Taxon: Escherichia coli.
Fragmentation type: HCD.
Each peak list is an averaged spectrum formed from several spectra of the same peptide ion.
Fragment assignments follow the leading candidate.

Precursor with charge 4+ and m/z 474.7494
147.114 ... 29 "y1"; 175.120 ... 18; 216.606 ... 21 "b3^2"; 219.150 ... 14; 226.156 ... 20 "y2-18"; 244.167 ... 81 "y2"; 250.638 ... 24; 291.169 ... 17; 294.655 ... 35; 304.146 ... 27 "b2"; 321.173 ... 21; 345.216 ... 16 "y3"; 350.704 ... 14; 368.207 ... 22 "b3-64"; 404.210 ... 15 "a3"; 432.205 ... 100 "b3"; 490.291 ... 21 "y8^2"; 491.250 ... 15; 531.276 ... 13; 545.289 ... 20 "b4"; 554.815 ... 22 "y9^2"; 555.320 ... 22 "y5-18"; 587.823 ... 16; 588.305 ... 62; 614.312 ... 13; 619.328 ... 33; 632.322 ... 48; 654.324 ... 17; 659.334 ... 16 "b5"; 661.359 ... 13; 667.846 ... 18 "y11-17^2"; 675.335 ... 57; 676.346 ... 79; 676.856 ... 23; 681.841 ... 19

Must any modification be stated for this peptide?
Yes, the peptide has oxidation on M2.

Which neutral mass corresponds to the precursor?
From (m/z − 1.00728) × 4 we get 1894.968 Da.

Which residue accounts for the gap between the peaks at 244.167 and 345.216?
A residue mass of 101.048, that of threonine (T), matches the observed gap of 101.049.

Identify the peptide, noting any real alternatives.
RM(ox)QLNEELRHEVTPK - 0.99

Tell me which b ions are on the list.
b2, b3, b4 and b5.